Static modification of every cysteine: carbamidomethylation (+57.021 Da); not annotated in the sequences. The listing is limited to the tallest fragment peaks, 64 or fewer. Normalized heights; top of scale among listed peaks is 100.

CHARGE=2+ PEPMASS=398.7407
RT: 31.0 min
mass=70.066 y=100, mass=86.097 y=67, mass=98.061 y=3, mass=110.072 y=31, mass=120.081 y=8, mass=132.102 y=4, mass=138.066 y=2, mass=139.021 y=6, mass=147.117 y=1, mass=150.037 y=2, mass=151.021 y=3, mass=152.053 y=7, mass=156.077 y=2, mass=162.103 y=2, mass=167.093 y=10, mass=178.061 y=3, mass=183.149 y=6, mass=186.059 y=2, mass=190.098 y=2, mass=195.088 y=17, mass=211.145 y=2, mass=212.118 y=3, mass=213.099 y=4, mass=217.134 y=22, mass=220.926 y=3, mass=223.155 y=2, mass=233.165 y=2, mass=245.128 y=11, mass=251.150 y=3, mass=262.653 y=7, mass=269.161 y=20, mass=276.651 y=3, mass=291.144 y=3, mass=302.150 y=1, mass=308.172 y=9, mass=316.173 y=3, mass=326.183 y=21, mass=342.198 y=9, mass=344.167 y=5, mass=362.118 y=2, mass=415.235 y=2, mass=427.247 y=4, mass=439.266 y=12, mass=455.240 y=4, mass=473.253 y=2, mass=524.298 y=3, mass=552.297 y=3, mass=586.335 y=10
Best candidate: LPFIGHL
Probability: 0.99
Mods: none
Molecular formula: C40H61N9O8
Calculated mass: 795.4643 Da
Intensity explained: 82%
Precursor neutral mass: 795.467 Da
Residues whose order the peaks leave open: none
Interpreted peaks:
70.066  P immonium
86.097  L/I immonium
110.072  H immonium
120.081  F immonium
132.102  y1
167.093  int(GH-CO)
183.149  a2
195.088  int(GH)
211.145  b2
217.134  int(PF-CO)
245.128  int(PF)
251.150  y2-H2O
269.161  y2
308.172  y3-H2O
326.183  y3
342.198  y6²⁺
415.235  int(PFIG)
439.266  y4
455.240  int(FIGH)
552.297  int(PFIGH)
586.335  y5

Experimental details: Sample origin: Glycine max. The study looks for proteins that associate with soybean isoflavone synthase 2 (GmIFS2) in stems infected with Sclerotinia sclerotiorum, to characterise the isoflavonoid metabolon linked to glyceollin biosynthesis. GmIFS2-YFP transgenic plants were pulled down with anti-GFP beads and compared with wild-type extracts spiked with recombinant YFP, with three biological replicates per group. Sample details: strain: Williams 82; material: stem; genotype: GmIFS2-YFP transgenic; treatment: Sclerotinia sclerotiorum infection; extract: anti-GFP co-immunoprecipitation. Proteins were subjected to digestion with trypsin. Mass spectrometer: Q Exactive.